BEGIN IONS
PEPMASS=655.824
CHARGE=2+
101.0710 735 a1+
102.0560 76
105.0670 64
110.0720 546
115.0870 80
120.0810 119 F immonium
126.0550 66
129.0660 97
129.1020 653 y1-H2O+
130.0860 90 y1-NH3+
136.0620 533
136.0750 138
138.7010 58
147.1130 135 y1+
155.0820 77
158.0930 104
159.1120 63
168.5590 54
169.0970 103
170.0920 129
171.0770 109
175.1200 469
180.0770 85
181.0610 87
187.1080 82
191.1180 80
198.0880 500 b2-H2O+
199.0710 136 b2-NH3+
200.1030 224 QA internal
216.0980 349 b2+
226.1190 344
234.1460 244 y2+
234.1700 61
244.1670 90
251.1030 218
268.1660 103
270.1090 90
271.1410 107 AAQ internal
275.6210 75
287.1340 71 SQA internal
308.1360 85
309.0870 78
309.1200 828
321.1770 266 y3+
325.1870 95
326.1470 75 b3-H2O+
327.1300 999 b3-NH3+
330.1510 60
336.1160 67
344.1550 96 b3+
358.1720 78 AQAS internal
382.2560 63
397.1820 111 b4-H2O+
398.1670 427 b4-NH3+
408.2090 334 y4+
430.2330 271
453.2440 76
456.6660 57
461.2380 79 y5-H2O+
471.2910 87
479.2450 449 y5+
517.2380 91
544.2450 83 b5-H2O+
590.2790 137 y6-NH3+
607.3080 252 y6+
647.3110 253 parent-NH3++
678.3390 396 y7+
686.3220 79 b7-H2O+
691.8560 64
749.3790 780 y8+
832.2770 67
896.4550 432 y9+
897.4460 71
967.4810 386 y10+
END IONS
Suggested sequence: QSQAFAAQASSSK
Confidence: secure, 99%
Elemental formula: C54H87N17O21
Share of listed intensity explained: 60%
Backbone bonds with an ion: 11 of 12
Residues whose order the peaks leave open: Q1-S2

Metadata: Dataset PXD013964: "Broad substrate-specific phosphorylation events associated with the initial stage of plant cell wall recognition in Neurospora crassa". The material is from Neurospora crassa. Cleavage enzyme: trypsin. The instrument was Q Exactive.